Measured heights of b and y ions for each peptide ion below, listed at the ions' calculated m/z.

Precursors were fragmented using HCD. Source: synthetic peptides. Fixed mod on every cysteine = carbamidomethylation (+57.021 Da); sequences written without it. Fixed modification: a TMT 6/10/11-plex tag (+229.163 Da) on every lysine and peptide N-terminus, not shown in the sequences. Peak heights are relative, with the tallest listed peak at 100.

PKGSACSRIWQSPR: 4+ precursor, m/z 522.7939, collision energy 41
175.119	100	y(1)
272.172	37	y(2)
342.744	15	b(2)++
359.204	41	y(3)
371.255	15	b(3)++
414.771	33	b(4)++
434.917	33	b(8)+++
450.289	44	b(5)++
472.611	7	b(9)+++
487.262	48	y(4)
515.283	22	y(8)++
530.305	41	b(6)++
534.638	15	b(10)+++
573.821	19	b(7)++
577.324	37	b(11)+++
606.335	33	b(12)+++
673.342	85	y(5)
674.333	41	y(11)++
702.844	22	y(12)++
786.426	44	y(6)

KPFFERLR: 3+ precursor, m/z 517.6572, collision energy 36
175.119	48	y(1)
222.656	16	y(3)++
288.203	14	y(2)
294.218	100	b(1)++
342.744	3	b(2)++
360.711	2	y(5)++
416.278	13	b(3)++
434.245	1	y(6)++
444.304	10	y(3)
482.772	37	y(7)++
489.812	12	b(4)++
554.334	24	b(5)++
573.347	4	y(4)
587.428	26	b(1)
632.384	21	b(6)++
720.415	6	y(5)
831.549	1	b(3)
867.484	4	y(6)
964.536	52	y(7)
978.618	1	b(4)
1107.660	5	b(5)

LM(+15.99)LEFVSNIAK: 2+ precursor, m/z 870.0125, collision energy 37
343.254	97	b(1)
376.276	100	y(1)
447.313	94	y(2)
490.290	31	b(2)
560.397	28	y(3)
603.374	10	b(3)
674.440	29	y(4)
732.416	25	b(4)
761.472	78	y(5)
860.540	31	y(6)
879.485	17	b(5)
978.553	9	b(6)
1007.609	31	y(7)
1065.585	3	b(7)
1136.651	19	y(8)
1179.628	8	b(8)
1249.735	13	y(9)
1292.712	4	b(9)
1363.749	3	b(10)
1396.771	2	y(10)

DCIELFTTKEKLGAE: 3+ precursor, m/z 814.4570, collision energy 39
148.060	5	y(1)
345.197	100	b(1)
505.228	73	b(2)
616.884	10	y(7)++
618.312	39	b(3)
667.408	7	y(8)++
717.932	12	y(9)++
746.461	28	y(5)
747.354	97	b(4)
783.934	11	b(9)++
791.466	12	y(10)++
848.008	12	y(11)++
848.455	17	b(10)++
860.439	51	b(5)
875.504	19	y(6)
912.530	10	y(12)++
969.072	4	y(13)++
1007.507	25	b(6)
1049.087	9	y(14)++
1108.555	8	b(7)
1232.761	6	y(7)
1434.857	6	y(9)

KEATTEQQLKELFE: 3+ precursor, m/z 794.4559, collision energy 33
148.060	8	y(1)
294.218	8	b(1)++
295.129	27	y(2)
358.739	25	b(2)++
394.258	23	b(3)++
444.781	27	b(4)++
495.305	33	b(5)++
559.827	60	b(6)++
568.332	17	y(7)++
623.856	77	b(7)++
632.361	12	y(8)++
687.885	100	b(8)++
744.427	35	b(9)++
894.513	42	y(5)
923.056	35	b(10)++
987.577	25	b(11)++
1007.597	25	y(6)
1044.119	25	b(12)++
1118.646	25	b(6)
1135.656	21	y(7)
1246.704	12	b(7)
1263.715	12	y(8)

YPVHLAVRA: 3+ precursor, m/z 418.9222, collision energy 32
246.156	3	y(2)
333.706	24	y(6)++
345.224	22	y(3)
363.710	21	b(4)++
393.234	100	b(1)
416.262	69	y(4)
420.252	4	b(5)++
431.767	3	y(8)++
455.771	3	b(6)++
490.286	22	b(2)
529.346	79	y(5)
589.355	96	b(3)
666.405	16	y(6)
726.414	3	b(4)

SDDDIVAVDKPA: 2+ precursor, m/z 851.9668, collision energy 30
317.202	8	b(1)
432.229	14	b(2)
544.366	79	y(3)
547.256	27	b(3)
659.393	15	y(4)
662.283	44	b(4)
758.461	9	y(5)
758.917	100	b(10)++
775.367	17	b(5)
807.443	9	b(11)++
829.498	22	y(6)
874.436	23	b(6)
928.567	14	y(7)
945.473	18	b(7)
1041.651	19	y(8)
1044.541	16	b(8)
1156.677	14	y(9)
1159.568	53	b(9)
1271.704	7	y(10)

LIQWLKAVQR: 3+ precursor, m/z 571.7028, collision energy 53
175.119	83	y(1)
303.178	12	y(2)
343.254	100	b(1)
402.246	6	y(3)
456.338	46	b(2)
473.283	11	y(4)
565.356	1	y(7)++
584.397	44	b(3)
620.913	5	b(6)++
656.431	3	b(7)++
770.476	13	b(4)
830.541	2	y(5)
883.560	5	b(5)
943.625	2	y(6)
1129.704	2	y(7)

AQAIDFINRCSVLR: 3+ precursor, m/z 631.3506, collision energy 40
175.119	76	y(1)
288.203	7	y(2)
301.207	21	b(1)
387.271	4	y(3)
395.721	3	y(6)++
429.266	38	b(2)
452.743	3	y(7)++
474.303	11	y(4)
500.303	56	b(3)
509.285	3	y(8)++
582.819	76	y(9)++
613.387	17	b(4)
629.859	4	b(9)++
634.334	20	y(5)
640.332	3	y(10)++
696.874	3	y(11)++
709.874	3	b(10)++
728.414	100	b(5)
732.393	5	y(12)++
753.390	17	b(11)++
790.435	4	y(6)
796.422	4	y(13)++
802.924	10	b(12)++
859.466	9	b(13)++
875.482	23	b(6)
904.478	1	y(7)
988.567	5	b(7)
1102.609	4	b(8)
1164.631	1	y(9)

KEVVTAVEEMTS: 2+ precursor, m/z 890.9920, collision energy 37
104.052	3	Imm-M
106.050	1	y(1)
207.098	9	y(2)
338.138	1	y(3)
543.850	100	b(6)++
587.428	6	b(1)
593.384	49	b(7)++
657.905	61	b(8)++
716.471	9	b(2)
722.427	36	b(9)++
787.947	2	b(10)++
815.539	8	b(3)
914.608	9	b(4)
1015.655	7	b(5)
1086.692	10	b(6)
1185.761	4	b(7)
1314.803	4	b(8)
1443.846	2	b(9)

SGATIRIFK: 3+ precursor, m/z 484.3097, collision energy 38
262.176	3	y(2)++
317.202	9	b(1)
318.718	2	y(3)++
374.224	9	b(2)
376.276	61	y(1)
396.768	7	y(4)++
408.250	51	b(6)++
445.261	40	b(3)
453.310	7	y(5)++
464.793	6	b(7)++
503.834	3	y(6)++
523.344	100	y(2)
538.327	11	b(8)++
539.353	3	y(7)++
546.308	92	b(4)
567.863	19	y(8)++
636.428	61	y(3)
659.393	17	b(5)
815.494	1	b(6)

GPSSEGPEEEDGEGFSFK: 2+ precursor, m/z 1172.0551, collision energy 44
287.192	100	b(1)
376.276	97	y(1)
384.244	12	b(2)
471.276	54	b(3)
523.344	49	y(2)
558.308	60	b(4)
610.376	53	y(3)
687.351	83	b(5)
744.373	49	b(6)
757.445	13	y(4)
814.466	33	y(5)
841.425	6	b(7)
943.509	13	y(6)
970.468	27	b(8)
1000.530	37	y(7)
1099.510	15	b(9)
1115.557	8	y(8)
1228.553	6	b(10)
1244.600	4	y(9)
1343.580	17	b(11)
1373.642	2	y(10)
1400.601	3	b(12)
1599.738	2	y(12)